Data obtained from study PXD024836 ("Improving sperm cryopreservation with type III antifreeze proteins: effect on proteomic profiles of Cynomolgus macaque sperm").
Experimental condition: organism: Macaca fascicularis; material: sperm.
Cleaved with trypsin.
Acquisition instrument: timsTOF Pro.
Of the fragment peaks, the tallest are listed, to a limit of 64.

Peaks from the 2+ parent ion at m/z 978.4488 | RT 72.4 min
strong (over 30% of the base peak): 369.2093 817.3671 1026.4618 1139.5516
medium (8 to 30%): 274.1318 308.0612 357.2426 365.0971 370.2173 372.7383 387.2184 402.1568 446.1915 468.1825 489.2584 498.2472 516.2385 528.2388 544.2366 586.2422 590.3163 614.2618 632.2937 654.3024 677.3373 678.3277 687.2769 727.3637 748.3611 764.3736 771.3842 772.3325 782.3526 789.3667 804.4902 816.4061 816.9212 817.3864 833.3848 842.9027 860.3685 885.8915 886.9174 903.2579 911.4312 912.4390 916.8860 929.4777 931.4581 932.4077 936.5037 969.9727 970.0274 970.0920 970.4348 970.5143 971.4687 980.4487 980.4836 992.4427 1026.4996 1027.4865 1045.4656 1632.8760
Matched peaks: y4 = 489.2584, y5 +T = 590.3163, y6 +S = 677.3373, y7 +S = 764.3736, y8 +F = 911.4312, y9 +D = 1026.4618, y10 +L = 1139.5516, b3 +SVS = 274.1318, b4 +L = 387.2184, b7 +EDW = 817.3671, b9 +LD = 1045.4656, y11-H2O++ = 654.3024, y14-NH3++ = 833.3848, b4-H2O = 369.2093, b5-H2O = 498.2472, b8-H2O = 912.4390, b9-H2O = 1027.4865, a7 = 789.3667, int LEDW = 544.2366
Peptide matches:
1. SVSLEDWLDFSSTNVEK, 0.99
Mods: none
Calculated monoisotopic mass: 1954.9160 Da
Precursor mass error: -16.8 ppm
Intensity explained: 43%
Bond coverage: 9 of 16
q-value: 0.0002
Neutral mass: 1954.883 Da
Specificity: one end was not made by the enzyme
Stretches of unproven order: S1-S3, E5-W7, N14-K17